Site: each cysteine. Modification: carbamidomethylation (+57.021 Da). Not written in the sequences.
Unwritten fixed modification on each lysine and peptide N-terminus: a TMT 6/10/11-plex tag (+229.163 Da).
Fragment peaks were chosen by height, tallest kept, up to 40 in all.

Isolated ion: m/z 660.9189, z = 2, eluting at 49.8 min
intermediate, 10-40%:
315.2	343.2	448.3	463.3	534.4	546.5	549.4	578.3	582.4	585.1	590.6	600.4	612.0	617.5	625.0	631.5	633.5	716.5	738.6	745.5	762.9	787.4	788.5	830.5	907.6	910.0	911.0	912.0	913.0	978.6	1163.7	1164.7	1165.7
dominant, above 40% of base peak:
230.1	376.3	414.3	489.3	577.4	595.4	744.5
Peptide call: IAYPLASK [99%]
Elemental formula: C57[13C]8H107N11[15N]2O15; Calculated mass: 1319.8219 Da; Share of listed intensity explained: 52%; Cleavages seen: 6 of 7; Protein match: Dynein light chain (PECAL_1P31670, A0A8J2SFI7); Residues: 96-103; Species: Pelagomonas calceolata; Measured neutral mass: 1319.823 Da; Residues whose order the peaks leave open: P4-L5
Annotated peaks: 744.5 y5; 376.3 y1; 577.4 b3; 414.3 b2; 745.5 y5 iso1; 978.6 y7; 549.4 a3; 787.4 b5; 343.2 b1; 907.6 y6; 534.4 y3; 315.2 a1; 463.3 y2; 578.3 b3 iso1; 788.5 b5 iso1

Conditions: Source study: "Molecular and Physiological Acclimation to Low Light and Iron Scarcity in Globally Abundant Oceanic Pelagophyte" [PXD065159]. Sampled organism(s): Pelagomonas calceolata. The sample: strain: CCMP1756; material: cells; medium: Aquil synthetic seawater; mixed conditions: iron replete, deplete and resupply at high and low light, day and night, plus pooled reference; fraction: 9. Digest: trypsin. Fragmentation: CID; instrument: LTQ Orbitrap Velos. Fragments were measured at unit resolution, so match them within 0.5 m/z.